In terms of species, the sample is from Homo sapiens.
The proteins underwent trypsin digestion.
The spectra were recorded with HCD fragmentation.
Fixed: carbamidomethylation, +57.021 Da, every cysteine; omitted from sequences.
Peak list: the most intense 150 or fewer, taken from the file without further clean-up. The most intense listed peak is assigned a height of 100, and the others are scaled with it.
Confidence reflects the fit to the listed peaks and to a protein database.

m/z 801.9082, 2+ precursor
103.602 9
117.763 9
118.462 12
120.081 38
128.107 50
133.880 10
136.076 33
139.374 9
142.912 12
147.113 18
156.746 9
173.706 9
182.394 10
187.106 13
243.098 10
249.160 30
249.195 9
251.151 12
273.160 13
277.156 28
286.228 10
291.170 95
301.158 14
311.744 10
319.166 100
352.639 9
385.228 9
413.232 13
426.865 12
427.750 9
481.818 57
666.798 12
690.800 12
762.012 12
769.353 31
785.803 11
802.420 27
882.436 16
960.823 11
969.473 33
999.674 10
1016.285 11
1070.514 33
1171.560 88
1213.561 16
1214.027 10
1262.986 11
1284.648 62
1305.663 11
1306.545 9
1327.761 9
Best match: [Acetyl]-LYITTSLYSAWDK
Est. probability: 99%
Elemental formula: C76H111N15O23 | Calculated mass: 1601.7977 Da | Source protein: Methanethiol oxidase (SELENBP1, Q13228) | Location: 399-411 | Taxon: Homo sapiens | Neutral mass: 1601.802 Da | Stretches of unproven order: L1-Y2, Y8-D12
Identified fragments:
128.107 → a1
136.076 → imm. Y
147.113 → y1
249.160 → internal-YI-CO
277.156 → internal-YI
291.170 → a2
301.158 → b2-H2O
319.166 → b2
769.353 → y6
882.436 → y7
969.473 → y8
1070.514 → y9
1171.560 → y10
1284.648 → y11